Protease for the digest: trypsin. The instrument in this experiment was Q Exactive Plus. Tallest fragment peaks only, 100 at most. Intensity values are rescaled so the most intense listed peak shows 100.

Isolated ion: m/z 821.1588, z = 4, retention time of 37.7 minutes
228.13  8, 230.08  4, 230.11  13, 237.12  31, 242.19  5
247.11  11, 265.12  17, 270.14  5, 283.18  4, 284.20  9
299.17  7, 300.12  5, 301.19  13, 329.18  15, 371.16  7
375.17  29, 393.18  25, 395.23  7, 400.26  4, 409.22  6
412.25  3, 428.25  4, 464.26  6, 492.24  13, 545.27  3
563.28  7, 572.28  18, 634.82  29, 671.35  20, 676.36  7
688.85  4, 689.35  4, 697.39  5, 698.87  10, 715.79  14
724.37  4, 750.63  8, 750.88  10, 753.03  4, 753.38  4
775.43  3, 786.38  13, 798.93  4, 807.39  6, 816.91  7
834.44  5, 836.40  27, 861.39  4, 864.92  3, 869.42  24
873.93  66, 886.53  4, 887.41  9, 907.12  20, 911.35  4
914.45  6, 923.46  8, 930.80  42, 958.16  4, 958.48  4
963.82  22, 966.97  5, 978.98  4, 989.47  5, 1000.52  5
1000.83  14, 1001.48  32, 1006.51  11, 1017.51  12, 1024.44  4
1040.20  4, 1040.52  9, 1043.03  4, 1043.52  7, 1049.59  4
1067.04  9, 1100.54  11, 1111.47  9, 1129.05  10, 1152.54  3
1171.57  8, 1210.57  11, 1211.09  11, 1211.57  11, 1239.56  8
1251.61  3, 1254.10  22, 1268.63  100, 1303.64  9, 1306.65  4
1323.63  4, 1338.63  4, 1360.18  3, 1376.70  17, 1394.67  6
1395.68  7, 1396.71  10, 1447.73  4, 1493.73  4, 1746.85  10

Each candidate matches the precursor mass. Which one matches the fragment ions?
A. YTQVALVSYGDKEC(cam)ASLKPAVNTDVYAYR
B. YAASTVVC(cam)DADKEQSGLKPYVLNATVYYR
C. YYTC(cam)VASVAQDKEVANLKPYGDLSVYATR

A fits best. b and y ions with a match: 39 for A, 3 for B and 3 for C.

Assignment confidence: near certain
What each peak is:
409.22: y(3)
572.28: y(4)
671.35: y(5)
786.38: y(6)
887.41: y(7)
1001.48: y(8)
1100.54: y(9)
1171.57: y(10)
1268.63: y(11)
634.82: y(11)++
1396.71: y(12)
698.87: y(12)++
798.93: y(14)++
834.44: y(15)++
914.45: y(16)++
978.98: y(17)++
1043.03: y(18)++
1129.05: y(20)++
753.03: y(20)+++
1210.57: y(21)++
807.39: y(21)+++
1254.10: y(22)++
836.40: y(22)+++
1303.64: y(23)++
869.42: y(23)+++
1360.18: y(24)++
907.12: y(24)+++
1395.68: y(25)++
930.80: y(25)+++
963.82: y(26)+++
1006.51: y(27)+++
1040.20: y(28)+++
265.12: b(2)
393.18: b(3)
492.24: b(4)
563.28: b(5)
676.36: b(6)
775.43: b(7)
958.48: b(26)+++
1251.61: y(11)-NH3
247.11: b(2)-H2O
375.17: b(3)-H2O
545.27: b(5)-H2O
237.12: a(2)
816.91: precursor-NH3++++
228.13: int(QV)
230.11: int(TQ)
242.19: int(LK)
284.20: int(VAL)
299.17: int(QVA)
329.18: int(TQV)
412.25: int(QVAL)